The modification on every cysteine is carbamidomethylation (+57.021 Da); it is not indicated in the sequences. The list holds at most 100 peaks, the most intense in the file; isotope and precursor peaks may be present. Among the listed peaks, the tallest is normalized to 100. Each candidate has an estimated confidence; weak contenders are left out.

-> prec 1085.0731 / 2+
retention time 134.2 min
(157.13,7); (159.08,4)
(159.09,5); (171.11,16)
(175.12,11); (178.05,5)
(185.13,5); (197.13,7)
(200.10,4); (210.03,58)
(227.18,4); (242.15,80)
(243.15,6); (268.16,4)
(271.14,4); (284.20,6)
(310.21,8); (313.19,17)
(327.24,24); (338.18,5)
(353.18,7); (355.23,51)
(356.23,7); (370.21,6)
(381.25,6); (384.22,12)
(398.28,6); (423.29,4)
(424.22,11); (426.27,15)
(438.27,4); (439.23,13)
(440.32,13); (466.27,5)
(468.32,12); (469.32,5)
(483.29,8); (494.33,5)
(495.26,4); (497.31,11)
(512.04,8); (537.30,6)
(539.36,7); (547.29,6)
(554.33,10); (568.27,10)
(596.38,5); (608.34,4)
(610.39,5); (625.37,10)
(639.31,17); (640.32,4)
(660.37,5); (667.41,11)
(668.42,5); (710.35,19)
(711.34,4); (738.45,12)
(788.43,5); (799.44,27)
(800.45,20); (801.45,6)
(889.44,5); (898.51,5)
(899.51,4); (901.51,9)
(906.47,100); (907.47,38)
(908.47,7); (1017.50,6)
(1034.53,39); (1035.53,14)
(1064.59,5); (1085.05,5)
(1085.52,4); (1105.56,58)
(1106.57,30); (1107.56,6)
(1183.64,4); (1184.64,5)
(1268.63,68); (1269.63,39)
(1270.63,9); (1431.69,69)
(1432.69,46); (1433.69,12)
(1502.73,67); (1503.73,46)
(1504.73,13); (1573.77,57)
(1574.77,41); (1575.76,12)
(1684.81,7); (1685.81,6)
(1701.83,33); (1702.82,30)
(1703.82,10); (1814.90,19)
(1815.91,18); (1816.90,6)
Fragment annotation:
157.13  int(LA-CO)
171.11  b2
175.12  y1
185.13  int(LA)
197.13  int(PV)
200.10  int(QA)
227.18  int(IL)
242.15  b3
243.15  b3 13C
268.16  int(PVA)
271.14  int(QAA)
313.19  int(LQA)
327.24  a4
338.18  y2
355.23  b4
356.23  b4 13C
384.22  int(LQAA)
426.27  int(AILQ)
439.23  y3
440.32  a5
468.32  b5
469.32  b5 13C
568.27  y4
596.38  b6
639.31  y5
640.32  y5 13C
667.41  b7
668.42  b7 13C
710.35  y6
738.45  b8
889.44  y8-NH3
901.51  b9
906.47  y8
907.47  y8 13C
908.47  y8 13C2
1017.50  y9-NH3
1034.53  y9
1035.53  y9 13C
1064.59  b10
1105.56  y10
1106.57  y10 13C
1107.56  y10 13C2
1268.63  y11
1269.63  y11 13C
1270.63  y11 13C2
1431.69  y12
1432.69  y12 13C
1433.69  y12 13C2
1502.73  y13
1503.73  y13 13C
1504.73  y13 13C2
1573.77  y14
1574.77  y14 13C
1575.76  y14 13C2
1684.81  y15-NH3
1685.81  y15-NH3 13C
1701.83  y15
1702.82  y15 13C
1703.82  y15 13C2
1814.90  y16
1815.91  y16 13C
1816.90  y16 13C2
Leading candidate: GLAILQAAYYAQPVAAETYR
Confidence in the match: near certain
Modified residues: none
Formula: C100H153N25O29
Mass error: +2.3 ppm
Explained intensity: 81%
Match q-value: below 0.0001
Protein: Uncharacterized protein (LtaPh_2716000, A0A640KLB1)
Species: Leishmania tarentolae
Measured neutral mass: 2168.132 Da
Residues the ladder does not order: G1-L2, P13-V14

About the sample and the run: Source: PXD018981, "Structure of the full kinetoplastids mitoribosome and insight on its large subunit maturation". Species in the dataset: Leishmania tarentolae and Trypanosoma cruzi cruzi. enzyme=trypsin. The instrument was Q Exactive, and the fragmentation method was HCD.